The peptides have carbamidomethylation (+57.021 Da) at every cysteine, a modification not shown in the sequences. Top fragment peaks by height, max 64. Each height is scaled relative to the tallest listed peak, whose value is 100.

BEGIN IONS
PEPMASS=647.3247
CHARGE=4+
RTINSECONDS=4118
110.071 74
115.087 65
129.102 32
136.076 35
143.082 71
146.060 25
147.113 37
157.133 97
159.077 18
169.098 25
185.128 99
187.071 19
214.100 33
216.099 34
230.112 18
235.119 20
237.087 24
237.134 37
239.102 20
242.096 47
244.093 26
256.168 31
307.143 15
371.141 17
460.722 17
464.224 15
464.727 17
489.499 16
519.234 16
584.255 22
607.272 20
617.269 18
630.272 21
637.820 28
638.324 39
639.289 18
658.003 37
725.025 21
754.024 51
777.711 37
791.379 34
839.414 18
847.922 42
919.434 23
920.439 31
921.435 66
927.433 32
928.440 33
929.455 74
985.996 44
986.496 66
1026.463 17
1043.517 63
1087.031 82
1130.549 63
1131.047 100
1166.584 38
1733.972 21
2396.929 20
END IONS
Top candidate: IAAASSDLYLRPGSEQPGRPGSHGY
ID confidence: high
Mods: none
Molecular formula: C112H172N34O37
Calculated monoisotopic mass: 2585.2623 Da
Cleavages seen: 12 of 24
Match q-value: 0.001
Neutral mass: 2585.270 Da
Marked peaks: 239.102 = y2, 617.269 = y6, 927.433 = y9, 464.224 = y9^2+, 791.379 = y15^2+, 847.922 = y16^2+, 929.455 = y17^2+, 985.996 = y18^2+, 1043.517 = y19^2+, 1087.031 = y20^2+, 725.025 = y20^3+, 1130.549 = y21^2+, 754.024 = y21^3+, 777.711 = y22^3+, 185.128 = b2, 256.168 = b3, 584.255 = y11-NH3^2+, 839.414 = y16-NH3^2+, 920.439 = y17-H2O^2+, 157.133 = a2, 115.087 = internal AA-CO, 143.082 = internal AA, 159.077 = internal AS, 230.112 = internal AAS, 110.071 = immonium H, 136.076 = immonium Y, 464.727 = y9^2+ M+1, 928.440 = y9 M+1, 986.496 = y18^2+ M+1, 1131.047 = y21^2+ M+1

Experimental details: The protein sample was treated with trypsin for digestion. Peptides were fragmented with HCD.